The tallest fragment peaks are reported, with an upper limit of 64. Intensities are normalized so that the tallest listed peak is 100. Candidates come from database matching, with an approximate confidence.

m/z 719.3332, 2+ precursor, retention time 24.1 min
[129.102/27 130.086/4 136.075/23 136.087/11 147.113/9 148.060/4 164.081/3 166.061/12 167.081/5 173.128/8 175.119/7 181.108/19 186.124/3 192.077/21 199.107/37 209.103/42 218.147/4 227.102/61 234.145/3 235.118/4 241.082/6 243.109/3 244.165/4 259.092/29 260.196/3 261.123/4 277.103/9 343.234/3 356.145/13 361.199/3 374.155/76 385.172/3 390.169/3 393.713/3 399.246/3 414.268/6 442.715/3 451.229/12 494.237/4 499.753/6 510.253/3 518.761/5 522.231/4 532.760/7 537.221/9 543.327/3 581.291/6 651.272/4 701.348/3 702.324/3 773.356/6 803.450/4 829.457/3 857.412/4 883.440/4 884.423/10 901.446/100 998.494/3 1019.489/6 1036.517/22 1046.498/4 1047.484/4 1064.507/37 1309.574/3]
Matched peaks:
136.075,imm(Y)
148.060,y1
186.124,b2
199.107,int(PE-CO)
227.102,int(PE)
259.092,y2-H2O
261.123,int(YP)
277.103,y2
356.145,y3-H2O
374.155,y3
390.169,int(YPE)
393.713,b9++
399.246,b4
442.715,b10-NH3++
451.229,b10++
532.760,b11++
537.221,y4
581.291,b12++
883.440,b10-H2O
884.423,b10-NH3
901.446,b10
1036.517,a11
1046.498,b11-H2O
1047.484,b11-NH3
1064.507,b11
1309.574,y13
Putative IDs:
#1 KGGRATGGTDYPEE, 0.99
Modifications: none
Intensity explained: 64%
Bond coverage: 8 of 13
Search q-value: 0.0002
Observed mass: 1436.652 Da
Residues whose order the peaks leave open: G3-R4, A5-T9

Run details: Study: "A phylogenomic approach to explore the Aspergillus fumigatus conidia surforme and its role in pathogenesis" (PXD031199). Recorded for this sample: material: conidial surface peptides (trypsin shaving); medium: potato dextrose agar. enzyme=trypsin. Spectra were acquired on Q Exactive HF.